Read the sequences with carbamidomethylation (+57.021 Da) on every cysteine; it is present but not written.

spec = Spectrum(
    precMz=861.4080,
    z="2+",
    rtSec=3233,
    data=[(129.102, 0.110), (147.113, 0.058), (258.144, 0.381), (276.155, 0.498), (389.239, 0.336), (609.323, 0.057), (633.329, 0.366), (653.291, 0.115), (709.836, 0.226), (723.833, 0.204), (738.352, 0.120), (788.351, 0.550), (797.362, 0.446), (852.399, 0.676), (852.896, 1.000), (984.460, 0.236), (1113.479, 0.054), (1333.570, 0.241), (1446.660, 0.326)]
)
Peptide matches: {"[+42.0106]-ANNDQKRDEGYIEK": 0.90}
Modified residues: acetylation on the N-terminus
Monoisotopic mass: 1720.8016 Da
Explained intensity: 81%
Bonds covered: 5 of 13
From protein: Small ribosomal subunit protein uS5 (rpsE, Q88QL8)
Protein positions: 2-15
Neutral mass: 1720.801 Da
Order not fixed by the main ion series: A1-D4, Q5-E9, G10-Y11
Annotation: y1-H2O 129.10 | y1 147.11 | y2-H2O 258.14 | y2 276.16 | y3 389.24 | y5 609.32 | y10++ 633.33 | b12++ 723.83 | b13++ 788.35 | precursor-H2O++ 852.40 | precursor-NH3++ 852.90 | b9 1113.48 | b11 1333.57 | b12 1446.66

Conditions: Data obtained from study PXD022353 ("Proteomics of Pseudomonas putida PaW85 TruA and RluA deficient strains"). organism=Pseudomonas putida KT2440. The study asks how loss of the tRNA pseudouridine synthases TruA or RluA changes the proteome of Pseudomonas putida, in relation to an elevated mutation frequency. Wild-type, truA deletion and rluA deletion strains were grown in three independent cultures each to mid-log phase and compared by label-free whole-cell proteomics. Experimental condition: strain: PaW85 (KT2440 isogenic); material: whole cells; genotype: truA deletion; medium: M9 glucose + casamino acids; time: mid-log phase. Proteolysis was carried out with trypsin. Source instrument: LTQ Orbitrap XL.